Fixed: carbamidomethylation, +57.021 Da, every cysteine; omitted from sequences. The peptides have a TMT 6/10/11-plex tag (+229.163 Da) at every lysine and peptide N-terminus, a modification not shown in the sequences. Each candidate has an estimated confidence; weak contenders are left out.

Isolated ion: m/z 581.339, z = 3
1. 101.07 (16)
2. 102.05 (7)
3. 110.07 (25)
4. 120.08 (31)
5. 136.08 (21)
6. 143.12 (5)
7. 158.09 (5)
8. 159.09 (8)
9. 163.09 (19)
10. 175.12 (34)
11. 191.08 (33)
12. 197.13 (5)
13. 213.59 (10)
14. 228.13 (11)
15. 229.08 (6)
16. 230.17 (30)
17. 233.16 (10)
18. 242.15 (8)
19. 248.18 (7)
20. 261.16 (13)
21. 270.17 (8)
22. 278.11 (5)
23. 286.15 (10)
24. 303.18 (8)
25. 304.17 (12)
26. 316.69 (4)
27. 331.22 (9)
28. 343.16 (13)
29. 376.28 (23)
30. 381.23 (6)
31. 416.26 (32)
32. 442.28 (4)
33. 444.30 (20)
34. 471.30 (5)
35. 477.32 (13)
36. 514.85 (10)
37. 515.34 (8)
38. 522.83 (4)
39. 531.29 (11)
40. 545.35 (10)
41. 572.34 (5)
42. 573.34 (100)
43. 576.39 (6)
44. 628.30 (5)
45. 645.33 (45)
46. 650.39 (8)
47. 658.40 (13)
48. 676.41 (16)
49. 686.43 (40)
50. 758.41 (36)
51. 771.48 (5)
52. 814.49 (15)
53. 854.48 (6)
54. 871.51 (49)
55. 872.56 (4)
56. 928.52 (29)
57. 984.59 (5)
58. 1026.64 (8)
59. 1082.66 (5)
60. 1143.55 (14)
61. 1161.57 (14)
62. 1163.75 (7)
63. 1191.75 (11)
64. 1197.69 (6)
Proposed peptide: TLELQGLINDLQR [near certain, 99%]
Theoretical neutral mass: 1740.9937 Da
Share of listed intensity explained: 57%
Bonds covered: 12 of 12
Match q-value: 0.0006
Protein: Desmoplakin (DSP, P15924)
Organism: Homo sapiens
Residues the ladder does not order: none
Assignments:
imm(Q) 101.07
imm(E) 102.05
y1-NH3 158.09
y1 175.12
internal-IN 228.13
whole tag 230.17
internal-LQ 242.15
y2-NH3 286.15
y2 303.18
b1 331.22
internal-IND 343.16
y3 416.26
b2 444.30
y4 531.29
a3 545.35
b3 573.34
y5-NH3 628.30
y5 645.33
b4 686.43
y6 758.41
b5 814.49
b6-NH3 854.48
b6 871.51
y8 928.52
b7 984.59

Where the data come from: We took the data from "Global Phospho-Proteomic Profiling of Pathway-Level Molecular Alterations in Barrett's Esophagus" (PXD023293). Species: Homo sapiens. Sample conditions: material: esophageal biopsy; multiplexed: Barrett's esophagus, paired adjacent normal and non-Barrett's control biopsies. Cleaved with trypsin. The data come from Q Exactive HF-X. Note that fragments of known charge are reported as if singly charged.